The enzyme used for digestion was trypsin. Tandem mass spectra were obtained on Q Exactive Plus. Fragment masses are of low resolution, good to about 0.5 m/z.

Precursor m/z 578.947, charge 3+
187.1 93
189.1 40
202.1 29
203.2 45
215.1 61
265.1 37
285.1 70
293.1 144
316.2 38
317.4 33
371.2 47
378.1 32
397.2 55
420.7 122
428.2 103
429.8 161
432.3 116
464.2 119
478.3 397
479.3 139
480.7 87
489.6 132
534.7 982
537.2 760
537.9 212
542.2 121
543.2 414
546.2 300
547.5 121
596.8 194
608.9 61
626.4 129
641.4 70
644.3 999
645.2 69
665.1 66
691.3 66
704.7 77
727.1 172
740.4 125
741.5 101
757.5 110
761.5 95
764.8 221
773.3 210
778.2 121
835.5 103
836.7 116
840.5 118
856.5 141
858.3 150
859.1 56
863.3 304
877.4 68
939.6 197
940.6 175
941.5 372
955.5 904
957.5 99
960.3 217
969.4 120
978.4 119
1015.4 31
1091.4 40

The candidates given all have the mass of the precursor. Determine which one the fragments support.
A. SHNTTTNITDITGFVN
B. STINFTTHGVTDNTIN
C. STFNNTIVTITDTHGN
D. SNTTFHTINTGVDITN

The answer is C.

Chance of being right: 99%
Fragment annotation: 189.1 is b2+ | 420.7 is y8-H2O++ | 428.2 is y4+ | 429.8 is y8++ | 480.7 is b9-H2O++ | 489.6 is b9++ | 537.2 is b10-H2O++ | 543.2 is y5+ | 546.2 is b10++ | 596.8 is b11++ | 644.3 is y6+ | 645.2 is y6+ 13C | 665.1 is b6+ | 691.3 is y13-H2O++ | 704.7 is b13++ | 740.4 is y7-NH3+ | 757.5 is y7+ | 773.3 is b14++ | 778.2 is b7+ | 858.3 is y8+ | 877.4 is b8+ | 957.5 is y9+ | 978.4 is b9+ | 1091.4 is b10+